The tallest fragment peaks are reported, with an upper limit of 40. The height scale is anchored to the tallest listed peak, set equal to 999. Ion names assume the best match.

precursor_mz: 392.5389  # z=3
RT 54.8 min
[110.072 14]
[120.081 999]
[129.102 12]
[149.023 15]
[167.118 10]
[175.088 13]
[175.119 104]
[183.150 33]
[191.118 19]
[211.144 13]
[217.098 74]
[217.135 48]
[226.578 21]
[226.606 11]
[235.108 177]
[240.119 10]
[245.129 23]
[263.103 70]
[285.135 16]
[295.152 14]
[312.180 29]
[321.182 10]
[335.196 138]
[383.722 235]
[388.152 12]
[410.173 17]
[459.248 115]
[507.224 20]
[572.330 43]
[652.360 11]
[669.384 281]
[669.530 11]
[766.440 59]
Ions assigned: 120.081 is imm F | 669.384 is y5 | 383.722 is y6++ | 235.108 is a2 | 335.196 is y5++ | 459.248 is y3 | 175.119 is y1 | 263.103 is b2 | 766.440 is y6 | 217.135 is internal-FP-CO | 572.330 is y4 | 183.150 is internal-PI-CO | 312.180 is y2 | 245.129 is internal-FP | 507.224 is b4 | 410.173 is b3 | 285.135 is internal-FH | 110.072 is imm H | 295.152 is y2-NH3 | 211.144 is internal-PI | 652.360 is y5-NH3
Assignment: FDFPPIFHR
Match probability: 0.99
PTMs: none
Molecular formula: C59H78N14O12
Measured neutral mass: 1174.595 Da

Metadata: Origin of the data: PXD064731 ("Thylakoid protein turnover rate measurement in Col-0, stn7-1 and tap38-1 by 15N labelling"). This sample is of Arabidopsis thaliana origin. The sample: strain: Col-0; genotype: wild type; treatment: 15N metabolic labelling. The protease here was trypsin. Instrument and fragmentation method: Orbitrap Exploris 240, HCD.